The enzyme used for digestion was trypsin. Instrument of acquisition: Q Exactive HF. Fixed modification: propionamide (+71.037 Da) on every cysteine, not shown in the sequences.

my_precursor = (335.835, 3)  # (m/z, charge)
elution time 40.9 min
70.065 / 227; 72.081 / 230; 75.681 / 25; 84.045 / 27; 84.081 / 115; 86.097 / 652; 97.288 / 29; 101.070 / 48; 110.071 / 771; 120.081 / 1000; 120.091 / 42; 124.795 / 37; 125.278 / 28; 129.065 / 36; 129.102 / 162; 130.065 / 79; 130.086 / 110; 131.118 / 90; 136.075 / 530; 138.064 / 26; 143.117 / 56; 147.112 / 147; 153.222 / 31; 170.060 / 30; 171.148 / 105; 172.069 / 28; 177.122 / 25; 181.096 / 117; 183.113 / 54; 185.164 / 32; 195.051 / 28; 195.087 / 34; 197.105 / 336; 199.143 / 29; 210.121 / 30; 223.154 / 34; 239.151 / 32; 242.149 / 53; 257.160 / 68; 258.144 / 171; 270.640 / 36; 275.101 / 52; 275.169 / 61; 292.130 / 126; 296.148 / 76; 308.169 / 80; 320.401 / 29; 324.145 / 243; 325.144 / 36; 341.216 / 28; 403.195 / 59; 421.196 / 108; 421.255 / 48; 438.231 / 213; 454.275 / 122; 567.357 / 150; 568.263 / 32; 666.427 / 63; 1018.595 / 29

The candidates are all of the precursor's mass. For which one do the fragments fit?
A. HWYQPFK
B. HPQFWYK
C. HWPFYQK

HWPFYQK (C).

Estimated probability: 99%
Peak labels: 70.065 Imm-P, 84.045 Imm-Q-NH3, 84.081 Imm-K-NH3, 101.070 Imm-Q, 110.071 Imm-H, 120.081 Imm-F, 129.102 y1-H2O, 130.086 y1-NH3, 136.075 Imm-Y, 147.112 y1, 257.160 y2-H2O, 258.144 y2-NH3, 275.169 y2, 292.130 int YQ, 296.148 a2, 324.145 b2, 421.196 b3, 438.231 y3, 568.263 b4
Probable second peptide in the scan: LQVVLGHLK, charge 3, m/z 336.22; its peaks: 242.149 b2, 341.216 b3, 454.275 y4, 567.357 y5, 666.427 y6